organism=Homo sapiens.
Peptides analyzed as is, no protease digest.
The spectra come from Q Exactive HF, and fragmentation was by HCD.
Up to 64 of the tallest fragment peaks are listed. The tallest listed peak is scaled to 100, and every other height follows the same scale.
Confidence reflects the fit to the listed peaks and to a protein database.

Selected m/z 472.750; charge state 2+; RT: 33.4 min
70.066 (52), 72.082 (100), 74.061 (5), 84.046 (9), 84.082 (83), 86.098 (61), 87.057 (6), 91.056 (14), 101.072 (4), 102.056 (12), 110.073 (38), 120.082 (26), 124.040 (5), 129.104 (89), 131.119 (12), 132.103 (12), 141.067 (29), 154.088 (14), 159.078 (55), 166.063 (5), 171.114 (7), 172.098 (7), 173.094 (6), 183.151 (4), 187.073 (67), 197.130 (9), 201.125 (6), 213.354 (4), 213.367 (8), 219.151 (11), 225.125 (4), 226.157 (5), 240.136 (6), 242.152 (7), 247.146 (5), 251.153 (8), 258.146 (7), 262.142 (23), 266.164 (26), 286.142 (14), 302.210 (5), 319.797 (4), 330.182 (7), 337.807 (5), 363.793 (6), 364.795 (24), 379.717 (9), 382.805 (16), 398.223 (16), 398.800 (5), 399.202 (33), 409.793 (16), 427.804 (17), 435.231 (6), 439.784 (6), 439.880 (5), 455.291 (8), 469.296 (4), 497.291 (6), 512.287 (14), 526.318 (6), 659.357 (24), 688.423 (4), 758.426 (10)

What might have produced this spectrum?
#1 GEVFIHKD - 0.99

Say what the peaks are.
{"262.142": "y2", "399.202": "y3", "512.287": "y4", "659.357": "y5", "330.182": "y5(2+)", "758.426": "y6", "379.717": "y6(2+)", "187.073": "b2", "286.142": "b3", "435.231": "y7-H2O(2+)", "159.078": "a2", "258.146": "a3", "219.151": "internal VF-CO", "247.146": "internal VF", "251.153": "internal IH", "266.164": "internal HK", "398.223": "internal FIH", "497.291": "internal VFIH", "526.318": "internal FIHK", "72.082": "imm. V", "84.046": "imm. E-H2O", "84.082": "imm. K-NH3", "86.098": "imm. L/I", "102.056": "imm. E", "110.073": "imm. H", "120.082": "imm. F"}

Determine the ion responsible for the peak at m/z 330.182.
That peak, m/z 330.182, is y5(2+): the last 5 residues (FIHKD), charge 2+.

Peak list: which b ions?
b2 and b3.